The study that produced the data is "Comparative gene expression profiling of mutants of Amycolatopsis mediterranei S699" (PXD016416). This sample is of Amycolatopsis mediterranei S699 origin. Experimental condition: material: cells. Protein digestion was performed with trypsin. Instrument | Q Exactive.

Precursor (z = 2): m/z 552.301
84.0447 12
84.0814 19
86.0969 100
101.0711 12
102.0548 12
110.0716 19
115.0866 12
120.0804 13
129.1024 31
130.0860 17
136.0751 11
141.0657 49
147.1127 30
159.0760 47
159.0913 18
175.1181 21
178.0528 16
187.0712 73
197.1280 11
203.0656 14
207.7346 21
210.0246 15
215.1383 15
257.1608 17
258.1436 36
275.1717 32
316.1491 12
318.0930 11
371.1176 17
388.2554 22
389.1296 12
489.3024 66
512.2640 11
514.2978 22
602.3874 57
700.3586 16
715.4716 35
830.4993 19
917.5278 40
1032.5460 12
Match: ADSDLLTIQK
Match probability: 99%
PTMs: none
Share of listed intensity explained: 74%
Cleavages seen: 8 of 9
Source protein: Ribosomal RNA large subunit methyltransferase K/L-like methyltransferase domain-containing protein (RAM_32455, A0A9R0UBE8)
Protein positions: 92-101
Organism: Amycolatopsis mediterranei
Observed mass: 1102.587 Da
Interpreted peaks: 147.1127 (y1), 275.1717 (y2), 388.2554 (y3), 489.3024 (y4), 602.3874 (y5), 715.4716 (y6), 830.4993 (y7), 917.5278 (y8), 187.0712 (b2), 389.1296 (b4), 129.1024 (y1-H2O), 130.0860 (y1-NH3), 257.1608 (y2-H2O), 258.1436 (y2-NH3), 371.1176 (b4-H2O), 159.0760 (a2), 197.1280 (internal-LT-H2O), 203.0656 (internal-DS), 215.1383 (internal-LT), 316.1491 (internal-SDL), 318.0930 (internal-DSD), 84.0447 (imm. Q-NH3), 84.0814 (imm. K-NH3), 86.0969 (imm. L/I), 101.0711 (imm. Q)